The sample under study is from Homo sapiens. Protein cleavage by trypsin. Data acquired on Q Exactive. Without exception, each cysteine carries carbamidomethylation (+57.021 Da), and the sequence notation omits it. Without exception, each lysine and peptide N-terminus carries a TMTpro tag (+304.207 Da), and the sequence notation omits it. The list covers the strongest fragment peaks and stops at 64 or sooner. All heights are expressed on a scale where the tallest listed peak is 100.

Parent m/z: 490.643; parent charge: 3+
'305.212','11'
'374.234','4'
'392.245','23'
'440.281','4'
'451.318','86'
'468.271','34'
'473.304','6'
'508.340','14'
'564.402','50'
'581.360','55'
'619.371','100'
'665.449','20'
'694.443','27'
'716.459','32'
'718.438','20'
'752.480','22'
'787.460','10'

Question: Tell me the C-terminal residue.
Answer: K, lysine.

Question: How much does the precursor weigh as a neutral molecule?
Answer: 1468.907 Da, the result of (m/z minus 1.00728) times 3.

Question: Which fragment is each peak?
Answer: 451.318 [y1 +K], 564.402 [y2 +L], 665.449 [y3 +T], 752.480 [y4 +S], 392.245 [b1 +S], 619.371 [b3 +VQ], 718.438 [b4 +V], 473.304 [b2-18], 787.460 [b5-18], 305.212 [tag ion]

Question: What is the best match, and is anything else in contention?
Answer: SVQVSTLK (confidence 0.99)

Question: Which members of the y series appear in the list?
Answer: y1, y2, y3 and y4.

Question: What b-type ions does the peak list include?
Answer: b1, b3 and b4.

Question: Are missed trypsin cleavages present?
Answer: Zero.

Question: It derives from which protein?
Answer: Actin-related protein 2/3 complex subunit 1A (ARPC1A, Q92747), residues 236 to 243.